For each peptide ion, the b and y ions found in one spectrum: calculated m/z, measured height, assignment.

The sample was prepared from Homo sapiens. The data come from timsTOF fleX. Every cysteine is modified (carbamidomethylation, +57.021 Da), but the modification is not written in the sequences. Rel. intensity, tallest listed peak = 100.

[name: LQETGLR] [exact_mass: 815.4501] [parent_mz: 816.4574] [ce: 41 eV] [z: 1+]
242.15 (I=100) = b2
288.20 (I=53) = y2
446.27 (I=43) = y4
529.26 (I=47) = b5
575.31 (I=43) = y5
642.35 (I=24) = b6

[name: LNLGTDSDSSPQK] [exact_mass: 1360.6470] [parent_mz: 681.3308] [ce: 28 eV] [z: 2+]
228.13 (I=62) = b2
341.22 (I=49) = b3
372.22 (I=72) = y3
459.26 (I=100) = y4
661.32 (I=40) = y6
748.35 (I=86) = y7
816.37 (I=29) = b8
863.37 (I=66) = y8
903.41 (I=11) = b9
964.42 (I=61) = y9
1021.44 (I=51) = y10
1134.53 (I=34) = y11

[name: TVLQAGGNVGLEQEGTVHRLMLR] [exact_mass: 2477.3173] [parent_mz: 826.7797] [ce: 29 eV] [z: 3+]
513.30 (I=74) = b5
513.31 (I=100) = y8++
791.43 (I=35) = y13++
840.46 (I=86) = b9
926.50 (I=14) = y16++
1025.60 (I=30) = y8

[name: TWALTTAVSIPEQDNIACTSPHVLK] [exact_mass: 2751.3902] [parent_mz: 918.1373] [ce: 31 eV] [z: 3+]
359.17 (I=79) = b3
472.26 (I=64) = b4
506.77 (I=87) = y9++
573.30 (I=68) = b5
620.33 (I=70) = y11++
674.35 (I=18) = b6
741.87 (I=73) = y13++
745.39 (I=55) = b7
781.46 (I=59) = y7
806.39 (I=82) = y14++
844.46 (I=74) = b8
854.92 (I=70) = y15++
911.46 (I=100) = y16++
931.49 (I=50) = b9
941.49 (I=46) = y8
954.98 (I=48) = y17++
1004.51 (I=58) = y18++
1040.03 (I=37) = y19++
1044.57 (I=46) = b10
1090.55 (I=59) = y20++
1141.08 (I=45) = y21++
1197.62 (I=54) = y22++
1233.14 (I=49) = y23++